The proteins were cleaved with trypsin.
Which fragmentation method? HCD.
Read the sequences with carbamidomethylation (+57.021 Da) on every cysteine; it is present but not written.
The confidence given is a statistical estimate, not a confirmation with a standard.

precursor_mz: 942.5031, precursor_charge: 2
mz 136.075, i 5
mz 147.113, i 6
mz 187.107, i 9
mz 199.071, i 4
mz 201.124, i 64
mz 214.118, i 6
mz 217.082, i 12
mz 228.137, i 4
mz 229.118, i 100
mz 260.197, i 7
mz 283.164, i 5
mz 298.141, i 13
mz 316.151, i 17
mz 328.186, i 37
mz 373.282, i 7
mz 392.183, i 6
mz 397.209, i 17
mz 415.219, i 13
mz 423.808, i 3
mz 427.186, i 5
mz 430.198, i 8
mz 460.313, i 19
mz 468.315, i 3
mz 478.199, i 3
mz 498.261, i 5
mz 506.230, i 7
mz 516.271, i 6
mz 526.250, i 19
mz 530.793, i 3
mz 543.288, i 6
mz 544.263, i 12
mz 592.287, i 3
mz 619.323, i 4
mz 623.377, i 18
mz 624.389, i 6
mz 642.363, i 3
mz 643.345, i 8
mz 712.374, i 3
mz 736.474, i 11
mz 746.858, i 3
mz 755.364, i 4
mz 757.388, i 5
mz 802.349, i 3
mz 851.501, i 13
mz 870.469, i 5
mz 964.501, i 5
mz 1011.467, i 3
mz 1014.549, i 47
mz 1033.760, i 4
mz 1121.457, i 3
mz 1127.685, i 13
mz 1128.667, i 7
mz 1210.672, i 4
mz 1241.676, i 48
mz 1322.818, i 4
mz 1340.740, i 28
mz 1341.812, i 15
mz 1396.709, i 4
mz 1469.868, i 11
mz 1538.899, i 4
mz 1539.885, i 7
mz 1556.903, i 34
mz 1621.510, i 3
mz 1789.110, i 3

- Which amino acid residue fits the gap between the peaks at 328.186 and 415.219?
  The difference is 87.033, which corresponds to serine (S), residue mass 87.032.

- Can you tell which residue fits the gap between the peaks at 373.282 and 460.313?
  The step is 87.031; serine (S) has residue mass 87.032 and matches it.

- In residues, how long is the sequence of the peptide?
  Length: 16 residues.

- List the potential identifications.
  DLVSEVNIYDIYSLLK (secure)

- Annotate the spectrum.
  imm Y at 136.08, y1 at 147.11, int(VS) at 187.11, int(SE-H2O) at 199.07, a2 at 201.12, int(VN) at 214.12, int(SE) at 217.08, int(NI) at 228.14, b2 at 229.12, y2 at 260.20, int(VSE-H2O) at 298.14, int(VSE) at 316.15, b3 at 328.19, y3 at 373.28, int(IYD) at 392.18, b4-H2O at 397.21, b4 at 415.22, y4 at 460.31, b5-H2O at 526.25, b5 at 544.26, y5 at 623.38, y8 at 1014.55, y10 at 1241.68, y11 at 1340.74

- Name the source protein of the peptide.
  Aminopeptidase Q (LVRN, Q6Q4G3), residues 734 to 749.

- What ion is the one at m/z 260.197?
  Identity of m/z 260.197: y2 - the last 2 residues (LK), charge 1+.

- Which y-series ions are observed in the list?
  y1, y2, y3, y4, y5, y8, y10 and y11.

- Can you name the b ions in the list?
  b2, b3, b4 and b5.